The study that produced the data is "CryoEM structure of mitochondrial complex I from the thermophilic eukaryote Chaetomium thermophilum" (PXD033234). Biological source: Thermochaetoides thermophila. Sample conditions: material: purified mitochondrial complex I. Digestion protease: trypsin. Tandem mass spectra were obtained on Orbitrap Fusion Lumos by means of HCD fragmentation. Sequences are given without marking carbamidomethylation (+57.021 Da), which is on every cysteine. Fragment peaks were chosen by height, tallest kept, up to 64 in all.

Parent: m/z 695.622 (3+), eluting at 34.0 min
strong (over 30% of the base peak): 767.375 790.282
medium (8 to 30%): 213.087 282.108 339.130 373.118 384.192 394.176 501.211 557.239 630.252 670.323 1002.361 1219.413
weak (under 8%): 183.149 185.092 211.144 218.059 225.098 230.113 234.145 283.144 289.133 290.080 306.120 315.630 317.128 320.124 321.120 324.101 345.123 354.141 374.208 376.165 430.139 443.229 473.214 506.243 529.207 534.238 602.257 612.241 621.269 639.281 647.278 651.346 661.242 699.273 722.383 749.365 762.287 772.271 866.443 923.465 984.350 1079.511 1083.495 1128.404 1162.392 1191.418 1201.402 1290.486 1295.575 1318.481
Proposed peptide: HSEFECPDCGVPLYCSK
Estimated confidence: 0.99
Elemental formula: C88H129N23O30S3
Matched intensity: 88%
Bond coverage: 13 of 16
Order taken from the database: H1-S2, P7-D8, S16-K17
Ions assigned: 183.149: PL-CO internal, 185.092: PD-CO internal, 211.144: PL internal, 213.087: PD internal, 218.059: CG internal, 225.098: b2, 234.145: y2, 290.080: EC internal, 315.630: b5 2+, 317.128: CGV internal, 324.101: YC internal, 354.141: b3, 373.118: CPD internal, 374.208: PLY internal, 376.165: y3-H2O, 384.192: y6 2+, 394.176: y3, 430.139: PDCG internal, 473.214: a4, 501.211: b4, 529.207: PDCGV internal, 534.238: PLYC internal, 557.239: y4, 602.257: a5, 612.241: b5-H2O, 621.269: PLYCS internal, 630.252: b5, 639.281: y11-H2O 2+, 670.323: y5, 749.365: y6-H2O, 762.287: a6, 767.375: y6, 772.271: b6-H2O, 790.282: b6, 866.443: y7, 923.465: y8, 984.350: b8-H2O, 1002.361: b8, 1083.495: y9, 1162.392: b9, 1191.418: a10, 1201.402: b10-H2O, 1219.413: b10, 1290.486: a11, 1295.575: y11, 1318.481: b11